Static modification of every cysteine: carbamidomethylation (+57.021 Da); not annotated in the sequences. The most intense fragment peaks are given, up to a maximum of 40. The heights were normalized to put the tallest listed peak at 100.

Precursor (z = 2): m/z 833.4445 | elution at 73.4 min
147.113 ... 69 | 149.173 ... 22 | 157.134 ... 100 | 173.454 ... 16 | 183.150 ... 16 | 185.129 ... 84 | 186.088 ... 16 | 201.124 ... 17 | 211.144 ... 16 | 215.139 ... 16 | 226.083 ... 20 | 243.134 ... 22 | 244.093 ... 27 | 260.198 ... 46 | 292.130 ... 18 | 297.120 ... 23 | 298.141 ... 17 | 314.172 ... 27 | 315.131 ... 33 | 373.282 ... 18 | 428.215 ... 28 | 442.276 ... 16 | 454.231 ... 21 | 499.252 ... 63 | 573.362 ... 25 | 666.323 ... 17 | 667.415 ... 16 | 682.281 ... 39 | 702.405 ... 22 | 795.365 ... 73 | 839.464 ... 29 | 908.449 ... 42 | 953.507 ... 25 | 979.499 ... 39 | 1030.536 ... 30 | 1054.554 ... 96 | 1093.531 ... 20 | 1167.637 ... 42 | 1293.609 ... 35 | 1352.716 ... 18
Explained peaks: 147.113 y1 | 157.134 a2 | 185.129 b2 | 186.088 int. NA | 215.139 int. IT | 226.083 int. EN-H2O | 243.134 int. LE | 244.093 int. EN | 260.198 y2 | 297.120 int. ENA-H2O | 314.172 b3 | 315.131 int. ENA | 373.282 y3 | 428.215 b4 | 499.252 b5 | 573.362 y5 | 702.405 y6 | 839.464 y7 | 953.507 y8 | 1054.554 y9 | 1093.531 b10 | 1167.637 y10 | 1293.609 b12 | 1352.716 y12
Candidate sequences: {"ALENAITNHEAELIK": 0.99}
Modifications: none; Chemical formula: C72H120N20O25; Theoretical neutral mass: 1664.8733 Da; Share of listed intensity explained: 69%; Bonds covered: 12 of 14; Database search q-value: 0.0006; Observed mass: 1664.874 Da

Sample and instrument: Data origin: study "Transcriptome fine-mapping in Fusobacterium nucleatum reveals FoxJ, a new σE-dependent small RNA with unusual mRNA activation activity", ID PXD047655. In terms of species, the sample is from Fusobacterium nucleatum subsp. nucleatum ATCC 23726. The sample: strain: ATCC 23726; material: cells; genome: NZ_CP028109.1. Proteolysis was carried out with trypsin. The instrument was Orbitrap Fusion, and the fragmentation method was HCD.